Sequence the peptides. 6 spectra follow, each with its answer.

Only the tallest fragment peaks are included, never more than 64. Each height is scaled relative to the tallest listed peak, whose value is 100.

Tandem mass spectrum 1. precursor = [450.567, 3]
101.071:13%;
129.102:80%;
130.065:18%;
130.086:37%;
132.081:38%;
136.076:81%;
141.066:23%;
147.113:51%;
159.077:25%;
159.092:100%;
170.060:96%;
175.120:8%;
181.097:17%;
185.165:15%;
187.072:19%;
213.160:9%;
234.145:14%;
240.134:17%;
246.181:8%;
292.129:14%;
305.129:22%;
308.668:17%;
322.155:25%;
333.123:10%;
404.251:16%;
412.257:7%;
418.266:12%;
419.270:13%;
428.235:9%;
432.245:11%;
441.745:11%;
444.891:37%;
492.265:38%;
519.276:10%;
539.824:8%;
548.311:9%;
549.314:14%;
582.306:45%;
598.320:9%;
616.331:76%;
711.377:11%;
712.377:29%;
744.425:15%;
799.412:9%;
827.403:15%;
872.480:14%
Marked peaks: 147.11 (y(1)); 246.18 (y(2)); 404.25 (y(4)); 519.28 (y(5)); 616.33 (y(6)); 308.67 (y(6)^2); 744.43 (y(7)); 872.48 (y(8)); 582.31 (y(10)^2); 129.10 (y(1)-H2O); 130.09 (y(1)-NH3); 598.32 (y(6)-H2O); 428.24 (y(8)-NH3^2); 492.27 (y(9)-NH3^2); 322.16 (a(2)); 444.89 (precursor-NH3^3); 141.07 (GT-H2O internal); 159.08 (GT internal); 292.13 (YQ internal); 101.07 (Q immonium); 136.08 (Y immonium); 159.09 (W immonium)
Candidates:
  WYQQKPDGTVK	0.99
Order not fixed by the main ion series: Y2-Q3, G8-T9

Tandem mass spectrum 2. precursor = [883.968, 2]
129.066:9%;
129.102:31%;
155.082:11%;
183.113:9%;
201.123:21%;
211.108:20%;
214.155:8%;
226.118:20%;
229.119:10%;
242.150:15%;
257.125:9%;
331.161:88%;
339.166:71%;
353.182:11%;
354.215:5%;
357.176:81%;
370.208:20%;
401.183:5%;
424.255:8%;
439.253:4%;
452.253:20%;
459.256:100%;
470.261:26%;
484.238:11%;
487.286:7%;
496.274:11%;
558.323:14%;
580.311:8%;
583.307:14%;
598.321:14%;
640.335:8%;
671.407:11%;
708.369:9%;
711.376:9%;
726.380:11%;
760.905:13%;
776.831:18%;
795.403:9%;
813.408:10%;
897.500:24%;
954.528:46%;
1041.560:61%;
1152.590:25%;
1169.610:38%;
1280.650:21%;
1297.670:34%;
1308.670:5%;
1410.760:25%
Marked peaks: 331.16 (y(4)); 459.26 (y(5)); 558.32 (y(6)); 671.41 (y(7)); 897.50 (y(9)); 954.53 (y(10)); 1041.56 (y(11)); 1169.61 (y(12)); 1297.67 (y(13)); 1410.76 (y(14)); 229.12 (b(2)); 357.18 (b(3)); 470.26 (b(4)); 598.32 (b(5)); 726.38 (b(6)); 813.41 (b(7)); 1308.67 (b(12)); 1152.59 (y(12)-NH3); 1280.65 (y(13)-NH3); 640.34 (y(13)-H2O^2); 760.91 (y(15)-H2O^2); 211.11 (b(2)-H2O); 339.17 (b(3)-H2O); 452.25 (b(4)-H2O); 580.31 (b(5)-H2O); 708.37 (b(6)-H2O); 795.40 (b(7)-H2O); 201.12 (a(2)); 129.07 (GA internal); 155.08 (GP internal); 214.16 (QL-CO internal); 226.12 (PGA internal); 242.15 (QL internal); 257.13 (QQ internal); 354.22 (KPGA internal); 370.21 (QLQ internal); 439.25 (PELV internal)
Candidates:
  EVQLQQSGPELVKPGAS	0.99
Order not fixed by the main ion series: E1-V2, P9-E10, P14-S17

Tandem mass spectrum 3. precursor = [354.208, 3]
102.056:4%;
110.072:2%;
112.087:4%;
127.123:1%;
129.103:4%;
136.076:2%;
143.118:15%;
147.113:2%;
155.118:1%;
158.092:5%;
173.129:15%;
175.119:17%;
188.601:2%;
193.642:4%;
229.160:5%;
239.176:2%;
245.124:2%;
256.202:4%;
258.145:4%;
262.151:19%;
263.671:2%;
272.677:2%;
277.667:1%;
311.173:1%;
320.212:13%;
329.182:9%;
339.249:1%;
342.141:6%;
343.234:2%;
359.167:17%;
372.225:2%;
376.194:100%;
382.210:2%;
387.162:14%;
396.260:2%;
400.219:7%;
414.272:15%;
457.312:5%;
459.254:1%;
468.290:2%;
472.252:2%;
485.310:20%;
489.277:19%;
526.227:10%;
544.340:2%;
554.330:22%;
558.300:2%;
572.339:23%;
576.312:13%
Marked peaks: 175.12 (y(1)); 262.15 (y(2)); 376.19 (y(3)); 188.60 (y(3)^2); 489.28 (y(4)); 576.31 (y(5)); 256.20 (b(2)); 343.23 (b(3)); 414.27 (b(4)); 485.31 (b(5)); 572.34 (b(6)); 158.09 (y(1)-NH3); 245.12 (y(2)-NH3); 359.17 (y(3)-NH3); 472.25 (y(4)-NH3); 558.30 (y(5)-H2O); 239.18 (b(2)-NH3); 396.26 (b(4)-H2O); 554.33 (b(6)-H2O); 277.67 (b(6)-H2O^2); 457.31 (a(5)); 372.23 (K[Methyl]SAA internal); 112.09 (R-NH3 immonium)
Candidates:
  LK[Methyl]SAASLNSR	0.85
Organism: Bos taurus | Order not fixed by the main ion series: L1-K2

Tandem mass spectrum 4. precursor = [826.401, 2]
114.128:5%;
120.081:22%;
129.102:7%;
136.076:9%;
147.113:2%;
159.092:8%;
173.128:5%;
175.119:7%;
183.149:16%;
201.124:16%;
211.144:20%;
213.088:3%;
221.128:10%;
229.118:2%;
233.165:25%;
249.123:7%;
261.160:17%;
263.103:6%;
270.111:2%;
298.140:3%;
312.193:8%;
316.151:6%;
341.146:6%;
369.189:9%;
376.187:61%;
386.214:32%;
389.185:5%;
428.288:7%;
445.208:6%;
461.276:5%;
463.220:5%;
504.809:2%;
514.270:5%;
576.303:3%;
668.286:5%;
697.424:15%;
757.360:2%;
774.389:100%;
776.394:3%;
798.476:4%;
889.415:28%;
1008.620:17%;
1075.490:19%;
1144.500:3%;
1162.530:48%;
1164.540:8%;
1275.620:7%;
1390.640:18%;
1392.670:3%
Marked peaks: 175.12 (y(1)); 386.21 (y(3)); 514.27 (y(4)); 774.39 (y(6)); 889.42 (y(7)); 445.21 (y(7)^2); 1075.49 (y(8)); 1162.53 (y(9)); 1275.62 (y(10)); 1390.64 (y(11)); 261.16 (b(2)); 376.19 (b(3)); 576.30 (b(5)); 369.19 (y(3)-NH3); 757.36 (y(6)-NH3); 233.17 (a(2)); 173.13 (IS-CO internal); 201.12 (IS internal); 213.09 (DP internal); 229.12 (DI internal); 263.10 (FD internal); 298.14 (DIS-H2O internal); 316.15 (DIS internal); 389.19 (PYQ internal); 463.22 (FDIS internal); 120.08 (F immonium); 136.08 (Y immonium); 159.09 (W immonium)
Candidates:
  IFDISWDPYQPNR isolated at M+1	0.99
Organism: Mus musculus | Order not fixed by the main ion series: I1-F2, P8-Y9, P11-N12

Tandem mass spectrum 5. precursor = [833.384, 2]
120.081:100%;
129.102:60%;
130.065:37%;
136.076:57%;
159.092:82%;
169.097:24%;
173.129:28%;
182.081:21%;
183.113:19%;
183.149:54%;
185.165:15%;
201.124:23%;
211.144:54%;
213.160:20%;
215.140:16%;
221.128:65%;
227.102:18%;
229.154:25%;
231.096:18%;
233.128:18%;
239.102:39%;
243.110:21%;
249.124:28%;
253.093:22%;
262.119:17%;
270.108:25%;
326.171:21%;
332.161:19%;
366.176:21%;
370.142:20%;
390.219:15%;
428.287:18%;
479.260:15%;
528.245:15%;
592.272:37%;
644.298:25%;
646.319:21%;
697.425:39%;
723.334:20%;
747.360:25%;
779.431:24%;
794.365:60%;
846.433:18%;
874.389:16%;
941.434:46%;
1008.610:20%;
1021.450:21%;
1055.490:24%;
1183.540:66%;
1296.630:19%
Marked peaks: 182.08 (y(1)); 239.10 (y(2)); 370.14 (y(3)); 253.09 (b(2)); 366.18 (b(3)); 479.26 (b(4)); 723.33 (b(6)); 794.37 (b(7)); 941.43 (b(8)); 1055.49 (b(9)); 528.25 (b(9)^2); 1183.54 (b(10)); 592.27 (b(10)^2); 1296.63 (b(11)); 120.08 (F immonium); 136.08 (Y immonium)
Candidates:
  DHLLEDAFNQIMGY	0.99
Organism: Mus musculus | Order not fixed by the main ion series: D1-H2, E5-D6

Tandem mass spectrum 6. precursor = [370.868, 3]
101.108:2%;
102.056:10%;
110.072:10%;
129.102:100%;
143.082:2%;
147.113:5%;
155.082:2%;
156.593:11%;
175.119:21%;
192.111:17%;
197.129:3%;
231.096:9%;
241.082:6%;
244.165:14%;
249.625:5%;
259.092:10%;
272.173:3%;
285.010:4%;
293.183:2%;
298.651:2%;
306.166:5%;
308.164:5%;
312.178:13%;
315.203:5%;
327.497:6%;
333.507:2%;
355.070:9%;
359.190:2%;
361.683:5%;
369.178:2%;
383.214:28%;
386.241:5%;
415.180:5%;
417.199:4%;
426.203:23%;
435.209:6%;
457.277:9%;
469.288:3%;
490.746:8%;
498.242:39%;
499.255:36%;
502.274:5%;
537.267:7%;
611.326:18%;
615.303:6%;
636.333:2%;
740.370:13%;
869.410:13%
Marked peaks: 175.12 (y(1)); 312.18 (y(2)); 156.59 (y(2)^2); 383.21 (y(3)); 192.11 (y(3)^2); 498.24 (y(4)); 249.63 (y(4)^2); 611.33 (y(5)); 306.17 (y(5)^2); 740.37 (y(6)); 869.41 (y(7)); 435.21 (y(7)^2); 499.26 (y(8)^2); 361.68 (y(6)-H2O^2); 426.20 (y(7)-H2O^2); 490.75 (y(8)-NH3^2); 231.10 (EE-CO internal); 241.08 (EE-H2O internal); 259.09 (EE internal); 101.11 (K immonium); 102.06 (E immonium); 110.07 (H immonium)
Candidates:
  IKEEIDAHR	0.99
Organism: Mus musculus | Order not fixed by the main ion series: none

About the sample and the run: The sample was obtained from Mus musculus. Protein cleavage by trypsin. Data were collected on Q Exactive.